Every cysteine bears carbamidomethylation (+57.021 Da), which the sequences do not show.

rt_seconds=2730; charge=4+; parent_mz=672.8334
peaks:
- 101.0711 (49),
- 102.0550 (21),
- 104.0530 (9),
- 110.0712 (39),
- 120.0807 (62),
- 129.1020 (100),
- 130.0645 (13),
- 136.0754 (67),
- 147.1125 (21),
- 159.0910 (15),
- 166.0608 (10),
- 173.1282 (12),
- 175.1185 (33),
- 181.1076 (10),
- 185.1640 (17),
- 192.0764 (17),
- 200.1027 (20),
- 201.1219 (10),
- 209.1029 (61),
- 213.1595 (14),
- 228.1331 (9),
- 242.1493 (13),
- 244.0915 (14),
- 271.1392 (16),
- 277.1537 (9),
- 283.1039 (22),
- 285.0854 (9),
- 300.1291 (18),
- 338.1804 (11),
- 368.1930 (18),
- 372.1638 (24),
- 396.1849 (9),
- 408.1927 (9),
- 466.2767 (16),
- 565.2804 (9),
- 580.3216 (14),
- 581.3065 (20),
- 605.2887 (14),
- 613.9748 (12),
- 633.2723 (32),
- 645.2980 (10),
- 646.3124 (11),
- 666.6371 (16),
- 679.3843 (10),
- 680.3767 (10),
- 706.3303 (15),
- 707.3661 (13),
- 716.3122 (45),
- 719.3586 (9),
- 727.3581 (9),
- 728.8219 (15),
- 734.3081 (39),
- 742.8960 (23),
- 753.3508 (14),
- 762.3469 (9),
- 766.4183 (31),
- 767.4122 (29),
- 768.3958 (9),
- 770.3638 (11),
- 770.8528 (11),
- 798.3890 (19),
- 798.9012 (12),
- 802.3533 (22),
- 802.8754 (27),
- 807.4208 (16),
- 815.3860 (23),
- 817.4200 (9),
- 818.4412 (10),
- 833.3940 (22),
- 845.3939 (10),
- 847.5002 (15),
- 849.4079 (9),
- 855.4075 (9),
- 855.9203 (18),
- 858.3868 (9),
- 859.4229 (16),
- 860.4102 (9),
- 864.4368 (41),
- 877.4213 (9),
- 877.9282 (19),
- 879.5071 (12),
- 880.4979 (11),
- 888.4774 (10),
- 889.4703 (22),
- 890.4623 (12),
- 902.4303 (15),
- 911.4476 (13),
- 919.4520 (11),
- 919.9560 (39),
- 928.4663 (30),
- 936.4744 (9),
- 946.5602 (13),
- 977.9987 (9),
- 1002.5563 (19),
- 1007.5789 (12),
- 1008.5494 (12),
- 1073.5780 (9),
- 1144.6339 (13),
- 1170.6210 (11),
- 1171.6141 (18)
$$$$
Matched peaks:
101.0711: Q immonium
102.0550: E immonium
110.0712: H immonium
120.0807: F immonium
136.0754: Y immonium
173.1282: internal TV-CO
175.1185: y1
181.1076: a2
201.1219: internal TV
209.1029: b2
228.1331: internal VQ
244.0915: internal NE
338.1804: y2
372.1638: b3
408.1927: b8-H2O++
466.2767: y3
580.3216: y4
633.2723: b6
679.3843: y5
707.3661: y11++
716.3122: b7-H2O
742.8960: y12++
766.4183: y6
798.9012: y13-NH3++
807.4208: y13++
815.3860: b8-H2O
833.3940: b8
855.9203: y14-NH3++
864.4368: y14++
879.5071: y7
919.4520: y15-H2O++
919.9560: y15-NH3++
928.4663: y15++
977.9987: y16++
1008.5494: y8
1171.6141: y9
Top candidate: AHYGGFTVQNEANKYQ[Deamidated]ISVNKYR (confidence 80%); else AHYGGFTVQNEAN[Deamidated]KYQISVNKYR (confidence 10%); else AHYGGFTVQNEANKYQISVN[Deamidated]KYR (confidence 5%)
Organism: Homo sapiens
Neutral mass: 2687.304 Da

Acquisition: Organism of origin: Homo sapiens. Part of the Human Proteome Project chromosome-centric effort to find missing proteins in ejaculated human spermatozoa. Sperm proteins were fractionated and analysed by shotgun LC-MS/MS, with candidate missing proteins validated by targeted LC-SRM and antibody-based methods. Conditions of this sample: material: ejaculated spermatozoa. Proteolysis was carried out with trypsin. The method of fragmentation was HCD.